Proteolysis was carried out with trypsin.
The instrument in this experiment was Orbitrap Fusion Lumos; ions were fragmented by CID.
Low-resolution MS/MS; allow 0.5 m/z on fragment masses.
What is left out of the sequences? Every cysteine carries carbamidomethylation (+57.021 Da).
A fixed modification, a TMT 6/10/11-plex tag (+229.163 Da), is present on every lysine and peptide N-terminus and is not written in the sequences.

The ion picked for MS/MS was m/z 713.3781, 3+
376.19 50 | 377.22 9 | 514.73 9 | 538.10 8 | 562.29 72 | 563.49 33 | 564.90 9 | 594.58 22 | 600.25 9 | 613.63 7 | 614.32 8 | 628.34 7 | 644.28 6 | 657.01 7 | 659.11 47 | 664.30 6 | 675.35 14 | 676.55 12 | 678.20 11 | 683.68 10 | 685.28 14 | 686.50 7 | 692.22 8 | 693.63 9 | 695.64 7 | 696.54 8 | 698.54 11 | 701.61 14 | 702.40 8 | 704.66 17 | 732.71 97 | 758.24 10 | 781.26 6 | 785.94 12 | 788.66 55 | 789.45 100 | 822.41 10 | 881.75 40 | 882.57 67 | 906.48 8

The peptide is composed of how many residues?
Its length is 13 residues.

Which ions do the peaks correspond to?
376.19	y1
377.22	y1 isotope
562.29	y2
563.49	y2 isotope
614.32	y7(2+)
659.11	b9(2+)
675.35	y3
685.28	b4
732.71	b10(2+)
788.66	b11(2+)
822.41	y4
881.75	b12(2+)

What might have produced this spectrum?
EPDNPEYLEFLWK
Confidence in the match: confident

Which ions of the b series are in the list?
b4, b9, b10, b11 and b12.

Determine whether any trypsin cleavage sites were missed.
No site was missed.